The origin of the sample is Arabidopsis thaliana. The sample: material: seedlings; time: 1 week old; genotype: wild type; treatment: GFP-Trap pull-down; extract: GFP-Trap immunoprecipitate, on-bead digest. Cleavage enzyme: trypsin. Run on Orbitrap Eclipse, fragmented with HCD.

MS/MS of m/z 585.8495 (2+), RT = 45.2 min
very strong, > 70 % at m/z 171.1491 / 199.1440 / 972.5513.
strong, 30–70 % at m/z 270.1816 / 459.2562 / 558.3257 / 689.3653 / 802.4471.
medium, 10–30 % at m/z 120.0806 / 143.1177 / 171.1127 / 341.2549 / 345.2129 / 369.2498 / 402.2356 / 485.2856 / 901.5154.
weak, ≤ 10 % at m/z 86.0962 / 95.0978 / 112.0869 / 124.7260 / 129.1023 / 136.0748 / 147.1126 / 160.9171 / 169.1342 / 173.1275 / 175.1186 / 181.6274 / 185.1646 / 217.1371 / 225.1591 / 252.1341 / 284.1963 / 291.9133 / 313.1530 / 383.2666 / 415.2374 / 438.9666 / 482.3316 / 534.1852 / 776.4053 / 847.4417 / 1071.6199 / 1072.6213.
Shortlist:
1. VVAVIMVGGPTK (confidence 99%)
Mods: none
Chemical formula: C53H95N13O14S
Theoretical neutral mass: 1169.6842 Da
Precursor mass error: +0.2 ppm
Matched intensity: 89%
Bond coverage: 10 of 11
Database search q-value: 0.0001
Measured neutral mass: 1169.684 Da
Fragment annotation: y(1) = 147.1126 | y(3) = 345.2129 | y(4) = 402.2356 | y(5) = 459.2562 | y(6) = 558.3257 | y(7) = 689.3653 | y(8) = 802.4471 | y(9) = 901.5154 | y(10) = 972.5513 | y(11) = 1071.6199 | b(2) = 199.1440 | b(3) = 270.1816 | b(4) = 369.2498 | b(5) = 482.3316 | y(1)-H2O = 129.1023 | a(2) = 171.1491 | a(4) = 341.2549 | internal VA-CO = 143.1177 | internal VA = 171.1127 | internal AVI = 284.1963 | internal GGPT = 313.1530 | internal VAVI = 383.2666 | internal AVIM = 415.2374 | imm L/I = 86.0962 | y(11) isotope = 1072.6213